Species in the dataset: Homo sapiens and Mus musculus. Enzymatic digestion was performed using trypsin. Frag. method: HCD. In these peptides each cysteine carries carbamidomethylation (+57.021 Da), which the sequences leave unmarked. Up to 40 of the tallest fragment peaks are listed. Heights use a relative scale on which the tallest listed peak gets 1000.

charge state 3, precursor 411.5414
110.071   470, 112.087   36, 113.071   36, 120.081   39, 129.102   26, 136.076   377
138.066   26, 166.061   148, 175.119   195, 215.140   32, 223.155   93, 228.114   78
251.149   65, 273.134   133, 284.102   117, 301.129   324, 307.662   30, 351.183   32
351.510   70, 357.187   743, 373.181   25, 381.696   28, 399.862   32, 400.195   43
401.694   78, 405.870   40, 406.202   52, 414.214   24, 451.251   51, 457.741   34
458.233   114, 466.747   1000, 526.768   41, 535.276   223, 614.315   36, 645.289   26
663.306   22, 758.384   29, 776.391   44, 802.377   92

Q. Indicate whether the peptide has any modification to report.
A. No, nothing to report.

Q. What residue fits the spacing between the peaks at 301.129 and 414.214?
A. A gap of 113.085 fits leucine or isoleucine (L/I), residue mass 113.084.

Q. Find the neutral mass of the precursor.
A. 1231.602 Da. Working: subtract the proton mass 1.00728 from the m/z, then multiply by 3.

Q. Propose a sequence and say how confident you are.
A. YHLGMYHRR
Probability: 0.99

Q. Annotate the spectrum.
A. 175.119 is y1, 381.696 is y5^2+, 466.747 is y7^2+, 535.276 is y8^2+, 357.187 is y8^3+, 301.129 is b2, 414.214 is b3, 451.251 is y3-17, 614.315 is y4-17, 307.662 is y4-17^2+, 373.181 is y5-17^2+, 802.377 is y6-17, 401.694 is y6-17^2+, 458.233 is y7-17^2+, 526.768 is y8-17^2+, 273.134 is a2, 405.870 is parent-17^3+, 223.155 is internal-HL-28, 251.149 is internal-HL, 110.071 is immonium H, 112.087 is immonium R-17, 136.076 is immonium Y, 406.202 is parent-17^3+ M+1